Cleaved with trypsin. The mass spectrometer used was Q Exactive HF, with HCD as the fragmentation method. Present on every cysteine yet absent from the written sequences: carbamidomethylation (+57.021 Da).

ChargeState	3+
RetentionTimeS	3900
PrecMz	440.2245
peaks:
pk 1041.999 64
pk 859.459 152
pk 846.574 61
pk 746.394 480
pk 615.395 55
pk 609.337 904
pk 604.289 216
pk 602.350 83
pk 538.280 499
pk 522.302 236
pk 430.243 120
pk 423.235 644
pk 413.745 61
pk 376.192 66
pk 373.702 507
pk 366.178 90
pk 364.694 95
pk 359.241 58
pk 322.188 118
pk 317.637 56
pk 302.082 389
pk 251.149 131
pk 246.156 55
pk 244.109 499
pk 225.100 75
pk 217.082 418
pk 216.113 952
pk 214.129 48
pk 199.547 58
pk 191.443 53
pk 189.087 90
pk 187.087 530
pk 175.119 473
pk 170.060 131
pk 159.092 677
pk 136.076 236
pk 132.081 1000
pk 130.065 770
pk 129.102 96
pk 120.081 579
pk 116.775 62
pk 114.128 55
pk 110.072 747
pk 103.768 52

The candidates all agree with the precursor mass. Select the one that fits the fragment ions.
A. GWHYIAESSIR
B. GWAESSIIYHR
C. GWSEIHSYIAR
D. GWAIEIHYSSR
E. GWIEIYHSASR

C fits best.

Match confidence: 99%
Fragment assignments: 110.072 -> immonium H, 136.076 -> immonium Y, 159.092 -> immonium W, 175.119 -> y1, 189.087 -> int. SE-CO, 216.113 -> a2, 217.082 -> int. SE, 225.100 -> int. HS, 244.109 -> b2, 246.156 -> y2, 251.149 -> int. IH, 359.241 -> y3, 364.694 -> y6-H2O++, 373.702 -> y6++, 430.243 -> y7++, 522.302 -> y4, 538.280 -> y9++, 609.337 -> y5, 746.394 -> y6